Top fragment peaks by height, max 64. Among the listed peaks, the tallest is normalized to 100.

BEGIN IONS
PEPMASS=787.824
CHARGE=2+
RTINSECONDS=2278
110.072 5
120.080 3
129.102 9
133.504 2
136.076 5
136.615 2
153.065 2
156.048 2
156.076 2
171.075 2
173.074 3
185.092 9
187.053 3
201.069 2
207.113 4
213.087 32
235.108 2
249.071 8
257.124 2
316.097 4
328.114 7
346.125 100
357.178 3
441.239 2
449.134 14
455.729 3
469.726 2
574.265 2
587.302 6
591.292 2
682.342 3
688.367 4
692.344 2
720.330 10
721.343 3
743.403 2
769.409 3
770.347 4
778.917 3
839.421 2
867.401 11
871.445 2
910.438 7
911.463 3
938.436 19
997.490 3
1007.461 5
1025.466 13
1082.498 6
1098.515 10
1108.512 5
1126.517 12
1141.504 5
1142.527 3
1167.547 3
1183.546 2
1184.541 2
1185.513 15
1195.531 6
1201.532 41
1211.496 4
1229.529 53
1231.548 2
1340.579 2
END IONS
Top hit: AYAREEFASTCPDD
ID confidence: 99%
Modified residues: none | Molecular formula: C66H95N17O26S | Calculated mass: 1573.6355 Da | Backbone bonds with an ion: 9 of 13 | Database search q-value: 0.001 | Source protein: Chloride intracellular channel protein 1 (CLIC1, O00299) | Precursor neutral mass: 1573.633 Da | Order not shown by the fragments: A1-Y2, A3-E5
Assigned peaks: 249.071 = y_2, 346.125 = y_3, 449.134 = y_4, 235.108 = b_2, 591.292 = b_5, 720.330 = b_6, 867.401 = b_7, 938.436 = b_8, 469.726 = b_8++, 1025.466 = b_9, 1126.517 = b_10, 1229.529 = b_11, 328.114 = y_3-H2O, 574.265 = b_5-NH3, 1007.461 = b_9-H2O, 1108.512 = b_10-H2O, 207.113 = a_2, 910.438 = a_8, 1098.515 = a_10, 1201.532 = a_11, 173.074 = int. CP-CO, 185.092 = int. PD-CO, 201.069 = int. CP, 213.087 = int. PD, 316.097 = int. CPD, 120.080 = F immonium, 136.076 = Y immonium

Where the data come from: Species in the dataset: Escherichia coli and Homo sapiens. A549 cells infected with Salmonella enterica; MAPP proteasome-peptide isolation, proteasome pull-down and whole-cell extract; trypsin digestion for shotgun; label-free LC-MS/MS on Orbitrap Exploris 480. The peptides under study were measured in the absence of a protease digestion step. Tandem mass spectra were obtained on Orbitrap Exploris 480 by means of HCD fragmentation.